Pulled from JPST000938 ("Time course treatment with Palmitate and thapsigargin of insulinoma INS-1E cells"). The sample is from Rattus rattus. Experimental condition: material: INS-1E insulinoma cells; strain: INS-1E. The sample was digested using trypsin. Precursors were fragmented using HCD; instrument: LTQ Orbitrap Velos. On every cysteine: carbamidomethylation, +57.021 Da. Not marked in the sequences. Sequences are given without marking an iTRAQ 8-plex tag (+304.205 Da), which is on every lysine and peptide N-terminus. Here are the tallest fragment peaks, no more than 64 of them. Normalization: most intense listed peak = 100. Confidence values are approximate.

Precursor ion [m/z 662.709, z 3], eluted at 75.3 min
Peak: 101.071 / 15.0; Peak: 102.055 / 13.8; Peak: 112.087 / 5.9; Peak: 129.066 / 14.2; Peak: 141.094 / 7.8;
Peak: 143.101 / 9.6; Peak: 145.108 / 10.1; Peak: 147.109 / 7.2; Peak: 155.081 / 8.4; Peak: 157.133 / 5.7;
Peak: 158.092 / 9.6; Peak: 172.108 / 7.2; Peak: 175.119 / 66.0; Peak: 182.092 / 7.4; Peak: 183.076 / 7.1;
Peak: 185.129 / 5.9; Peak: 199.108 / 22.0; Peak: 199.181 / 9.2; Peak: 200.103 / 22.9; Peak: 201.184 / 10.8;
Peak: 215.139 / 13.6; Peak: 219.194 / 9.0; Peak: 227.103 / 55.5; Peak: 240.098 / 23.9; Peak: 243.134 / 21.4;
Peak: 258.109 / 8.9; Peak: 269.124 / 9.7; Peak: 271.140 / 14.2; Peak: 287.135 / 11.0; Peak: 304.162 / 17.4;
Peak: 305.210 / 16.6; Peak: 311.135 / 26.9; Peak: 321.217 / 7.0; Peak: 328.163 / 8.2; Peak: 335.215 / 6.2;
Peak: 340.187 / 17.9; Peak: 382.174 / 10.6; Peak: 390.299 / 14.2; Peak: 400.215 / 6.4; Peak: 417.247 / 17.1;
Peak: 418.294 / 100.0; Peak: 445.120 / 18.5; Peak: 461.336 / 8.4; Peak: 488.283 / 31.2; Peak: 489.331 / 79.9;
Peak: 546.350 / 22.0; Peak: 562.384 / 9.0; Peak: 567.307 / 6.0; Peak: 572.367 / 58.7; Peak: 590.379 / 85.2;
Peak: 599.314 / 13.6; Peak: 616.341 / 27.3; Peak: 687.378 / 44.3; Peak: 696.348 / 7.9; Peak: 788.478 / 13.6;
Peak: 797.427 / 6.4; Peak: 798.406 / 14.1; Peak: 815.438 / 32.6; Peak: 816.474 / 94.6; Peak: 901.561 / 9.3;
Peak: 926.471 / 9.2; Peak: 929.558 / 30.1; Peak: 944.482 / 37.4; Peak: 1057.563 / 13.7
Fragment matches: y1+ = 175.119; y2+ = 304.162; y3+ = 417.247; y4+ = 488.283; y5+ = 616.341; y6+ = 687.378; y7+ = 815.438; y8+ = 944.482; y9+ = 1057.563; b1+ = 418.294; b2+ = 489.331; b3+ = 590.379; b5+ = 816.474; b6+ = 929.558; y1-NH3+ = 158.092; y2-NH3+ = 287.135; y3-NH3+ = 400.215; y5-NH3+ = 599.314; y7-H2O+ = 797.427; y7-NH3+ = 798.406; y8-H2O+ = 926.471; b3-H2O+ = 572.367; a1+ = 390.299; a2+ = 461.336; a3+ = 562.384; a5+ = 788.478; a6+ = 901.561; int. AL-CO = 157.133; int. QA-CO = 172.108; int. AL = 185.129; int. TP = 199.108; int. QA = 200.103; int. EL-CO = 215.139; int. PE = 227.103; int. EQ-H2O = 240.098; int. EL = 243.134; int. EQ = 258.109; int. AQA = 271.140; int. QAQ = 328.163; int. PEL = 340.187; imm Q = 101.071; imm E = 102.055; imm R-NH3 = 112.087; whole tag = 305.210
Top candidate: LATPELLEQAQALER (prob. 99%)
Mods: only the fixed ones
Calculated mass: 1985.1100 Da
Explained intensity: 84%
Bond coverage: 13 of 14
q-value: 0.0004
Protein: eEF1A lysine and N-terminal methyltransferase (Mettl13, A0A8I5ZV13)
Position in protein: 666-680
Neutral mass: 1985.105 Da